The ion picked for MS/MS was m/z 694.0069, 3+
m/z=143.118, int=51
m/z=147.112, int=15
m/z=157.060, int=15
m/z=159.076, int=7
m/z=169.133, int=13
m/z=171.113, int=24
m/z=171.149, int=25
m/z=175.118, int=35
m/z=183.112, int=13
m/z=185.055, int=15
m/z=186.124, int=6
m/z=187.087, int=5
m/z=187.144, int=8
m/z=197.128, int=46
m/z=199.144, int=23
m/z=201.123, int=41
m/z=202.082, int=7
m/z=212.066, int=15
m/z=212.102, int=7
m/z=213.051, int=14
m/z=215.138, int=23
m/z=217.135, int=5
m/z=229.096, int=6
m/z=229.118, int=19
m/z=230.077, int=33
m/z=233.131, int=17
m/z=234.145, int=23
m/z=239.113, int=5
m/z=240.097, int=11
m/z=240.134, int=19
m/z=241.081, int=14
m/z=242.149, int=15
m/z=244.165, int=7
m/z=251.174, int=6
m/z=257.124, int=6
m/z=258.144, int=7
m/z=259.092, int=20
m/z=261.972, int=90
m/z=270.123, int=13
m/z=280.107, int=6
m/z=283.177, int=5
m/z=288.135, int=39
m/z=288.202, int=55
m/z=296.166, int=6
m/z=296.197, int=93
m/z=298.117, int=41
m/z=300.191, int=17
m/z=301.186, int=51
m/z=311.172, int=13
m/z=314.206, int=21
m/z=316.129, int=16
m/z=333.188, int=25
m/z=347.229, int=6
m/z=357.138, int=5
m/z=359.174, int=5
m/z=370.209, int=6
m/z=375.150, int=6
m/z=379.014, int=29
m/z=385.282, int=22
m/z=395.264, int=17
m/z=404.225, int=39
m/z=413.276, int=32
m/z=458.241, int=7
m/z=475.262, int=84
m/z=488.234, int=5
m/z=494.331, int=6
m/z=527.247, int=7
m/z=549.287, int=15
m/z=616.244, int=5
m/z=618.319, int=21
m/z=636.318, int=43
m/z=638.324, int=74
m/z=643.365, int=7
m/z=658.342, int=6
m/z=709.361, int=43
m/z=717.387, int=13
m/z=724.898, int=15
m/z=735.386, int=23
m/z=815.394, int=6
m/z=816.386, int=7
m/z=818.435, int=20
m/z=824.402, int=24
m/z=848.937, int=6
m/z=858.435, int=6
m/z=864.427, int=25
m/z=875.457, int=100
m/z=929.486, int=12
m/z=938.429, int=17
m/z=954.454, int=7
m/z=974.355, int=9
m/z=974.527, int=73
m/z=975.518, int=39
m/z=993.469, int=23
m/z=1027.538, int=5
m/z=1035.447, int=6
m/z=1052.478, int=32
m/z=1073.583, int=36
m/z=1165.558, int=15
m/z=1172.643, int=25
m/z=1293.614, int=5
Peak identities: 147.112: y1 +K, 301.186: y3 +PG, 1172.643: y10, 643.365: y11 2+ +L, 724.898: y12 2+ +Y, 230.077: b2 +DN, 186.124: y2-H2O, 283.177: y3-H2O, 212.066: b2-H2O, 213.051: b2-NH3, 202.082: a2
Putative peptide: DNEDGTYLVNYRPLEPGK - high
Theoretical neutral mass: 2078.9909 Da | Bonds covered: 6 of 17 | Protein: Calponin-homology (CH) domain-containing protein (TRIADDRAFT_62084, B3SCS9) | Residues: 1140-1157 | Residues whose order the peaks leave open: D1-N2, E3-T6, V9-E15, P16-G17
Likely co-fragmented peptide: GLSATDIQQINNDAYAASAR/3 at m/z 693.67, with 171.113: b2, 175.118: y1, 258.144: b3, 333.188: y3, 404.225: y4, 475.262: y5, 638.324: y6, 658.342: b7, 709.361: y7, 938.429: y9, 1027.538: b10, 1052.478: y10, 1165.558: y11, 1293.614: y12

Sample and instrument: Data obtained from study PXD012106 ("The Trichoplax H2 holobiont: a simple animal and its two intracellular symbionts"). Material from Trichoplax sp. H2 was analysed. The digestion used trypsin. Acquisition details: instrument Q Exactive, fragmentation HCD.